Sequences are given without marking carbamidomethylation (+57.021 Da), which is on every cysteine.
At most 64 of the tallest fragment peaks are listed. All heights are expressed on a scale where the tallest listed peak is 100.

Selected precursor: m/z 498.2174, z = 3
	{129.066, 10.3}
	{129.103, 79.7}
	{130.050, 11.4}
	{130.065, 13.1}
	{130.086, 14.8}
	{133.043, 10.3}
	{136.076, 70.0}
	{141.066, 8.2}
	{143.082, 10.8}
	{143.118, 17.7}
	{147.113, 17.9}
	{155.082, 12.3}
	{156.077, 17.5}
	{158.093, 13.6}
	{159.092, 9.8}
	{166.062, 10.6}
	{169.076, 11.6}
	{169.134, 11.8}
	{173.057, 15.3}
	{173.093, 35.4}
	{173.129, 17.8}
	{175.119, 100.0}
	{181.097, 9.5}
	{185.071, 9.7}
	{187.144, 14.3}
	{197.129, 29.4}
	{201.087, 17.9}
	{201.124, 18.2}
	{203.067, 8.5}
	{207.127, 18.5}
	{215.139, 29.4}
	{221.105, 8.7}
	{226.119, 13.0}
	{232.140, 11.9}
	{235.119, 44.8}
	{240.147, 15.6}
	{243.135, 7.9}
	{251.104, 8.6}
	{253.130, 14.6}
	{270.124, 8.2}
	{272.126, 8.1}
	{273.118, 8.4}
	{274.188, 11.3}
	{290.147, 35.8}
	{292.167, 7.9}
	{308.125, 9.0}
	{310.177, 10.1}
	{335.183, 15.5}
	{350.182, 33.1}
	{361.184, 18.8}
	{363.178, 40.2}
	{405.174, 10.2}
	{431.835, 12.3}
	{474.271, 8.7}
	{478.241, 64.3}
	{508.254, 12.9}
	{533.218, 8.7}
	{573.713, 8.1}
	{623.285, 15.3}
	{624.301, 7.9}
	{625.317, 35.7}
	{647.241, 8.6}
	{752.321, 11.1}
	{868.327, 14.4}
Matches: {"GDYKDSSDFGAPHP": "80%"}
Neutral mass: 1491.630 Da
Marked peaks: 136.076 [Y immonium]; 173.057 [b2]; 226.119 [internal GAP]; 235.119 [y2-18]; 253.130 [y2]; 308.125 [a3]; 350.182 [y3]; 363.178 [internal GAPH]; 478.241 [y5]; 625.317 [y6]; 868.327 [b8]

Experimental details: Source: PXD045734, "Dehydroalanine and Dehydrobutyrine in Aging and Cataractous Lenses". The sample analysed here came from Homo sapiens. The sample: material: lens fiber cells; extract: urea-insoluble fraction; lens region: inner nucleus. The digest was prepared with trypsin. The instrument was Q Exactive, and the fragmentation method was HCD.